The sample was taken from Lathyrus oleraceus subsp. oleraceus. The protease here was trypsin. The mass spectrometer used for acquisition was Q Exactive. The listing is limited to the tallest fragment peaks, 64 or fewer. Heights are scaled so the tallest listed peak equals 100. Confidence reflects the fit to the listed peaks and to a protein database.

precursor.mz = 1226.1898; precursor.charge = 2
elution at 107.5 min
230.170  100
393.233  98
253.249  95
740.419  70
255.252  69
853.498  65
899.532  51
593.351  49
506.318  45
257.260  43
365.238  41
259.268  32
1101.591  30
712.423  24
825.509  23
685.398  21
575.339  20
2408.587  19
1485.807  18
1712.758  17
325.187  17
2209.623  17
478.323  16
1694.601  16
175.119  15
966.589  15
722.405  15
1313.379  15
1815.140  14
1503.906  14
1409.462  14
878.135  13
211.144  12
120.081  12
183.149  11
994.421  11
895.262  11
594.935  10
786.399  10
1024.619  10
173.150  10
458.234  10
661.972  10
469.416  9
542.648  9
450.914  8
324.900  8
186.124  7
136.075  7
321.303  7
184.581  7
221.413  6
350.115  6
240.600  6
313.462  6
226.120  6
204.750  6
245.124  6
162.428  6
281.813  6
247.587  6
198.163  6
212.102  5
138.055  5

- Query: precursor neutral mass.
  2450.365 Da; that is (m/z − 1.00728) times 2.

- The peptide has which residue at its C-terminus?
  R, that is, arginine.

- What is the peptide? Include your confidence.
  (tmt)-YLSFLIGLVDSDTLPLNVSR 99%

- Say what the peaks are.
  cleaved tag (230.170), b1 (393.233), b4 (740.419), b5 (853.498), y8 (899.532), b3 (593.351), b2 (506.318), a1 (365.238), y10 (1101.591), a4 (712.423), a5 (825.509), y6 (685.398), b3-18 (575.339), internal PLN (325.187), a2 (478.323), y1 (175.119), b6 (966.589), b4-18 (722.405), internal LP (211.144), immonium F (120.081), internal LP-28 (183.149), y4-17 (458.234), immonium Y (136.075), y2-17 (245.124)

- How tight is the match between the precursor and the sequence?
  Compared with the calculated m/z (1226.1885), the error amounts to +1.1 ppm.

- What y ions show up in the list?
  y1, y6, y8 and y10.